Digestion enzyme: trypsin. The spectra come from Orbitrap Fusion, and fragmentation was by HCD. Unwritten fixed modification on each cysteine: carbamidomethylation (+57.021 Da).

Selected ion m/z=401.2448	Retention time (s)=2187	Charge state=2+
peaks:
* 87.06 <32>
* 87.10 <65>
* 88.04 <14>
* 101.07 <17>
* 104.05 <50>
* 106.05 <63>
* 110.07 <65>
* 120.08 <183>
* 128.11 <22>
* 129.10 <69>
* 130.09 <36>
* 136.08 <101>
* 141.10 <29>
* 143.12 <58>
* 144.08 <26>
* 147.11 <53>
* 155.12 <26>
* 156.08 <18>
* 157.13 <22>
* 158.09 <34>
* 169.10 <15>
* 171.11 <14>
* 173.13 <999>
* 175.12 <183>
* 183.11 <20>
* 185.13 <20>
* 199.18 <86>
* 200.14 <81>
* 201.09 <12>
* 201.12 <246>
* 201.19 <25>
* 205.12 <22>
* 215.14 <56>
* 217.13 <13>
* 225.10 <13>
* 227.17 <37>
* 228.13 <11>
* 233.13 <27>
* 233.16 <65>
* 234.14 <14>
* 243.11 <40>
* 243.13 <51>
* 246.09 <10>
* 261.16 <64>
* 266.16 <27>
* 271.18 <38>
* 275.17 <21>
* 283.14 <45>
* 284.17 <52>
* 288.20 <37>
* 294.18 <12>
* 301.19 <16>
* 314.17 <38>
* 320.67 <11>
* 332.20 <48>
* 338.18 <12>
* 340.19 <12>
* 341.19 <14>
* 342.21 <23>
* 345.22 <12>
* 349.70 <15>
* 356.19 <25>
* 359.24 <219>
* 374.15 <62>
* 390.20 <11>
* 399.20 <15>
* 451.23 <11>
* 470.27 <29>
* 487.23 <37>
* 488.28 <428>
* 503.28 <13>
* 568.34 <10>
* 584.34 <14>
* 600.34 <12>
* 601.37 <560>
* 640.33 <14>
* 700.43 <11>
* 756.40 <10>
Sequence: SLIEALR
How sure: 99%
Modifications: none
Theoretical neutral mass: 800.4756 Da
Mass error: -0.7 ppm
Intensity explained: 63%
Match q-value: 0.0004
Precursor neutral mass: 800.475 Da
Order not fixed by the main ion series: S1-L2
Assigned peaks:
173.13	a2
601.37	y5
488.28	y4
201.12	b2
359.24	y3
175.12	y1
199.18	int(LI-CO)
215.14	int(IE-CO)
243.13	int(IE)
314.17	int(IEA)
271.18	y2-NH3
227.17	int(LI)
288.20	y2
158.09	y1-NH3
470.27	y4-H2O
342.21	y3-NH3
157.13	int(AL-CO)
185.13	int(AL)
183.11	b2-H2O
301.19	y5^2
584.34	y5-NH3
201.09	int(EA)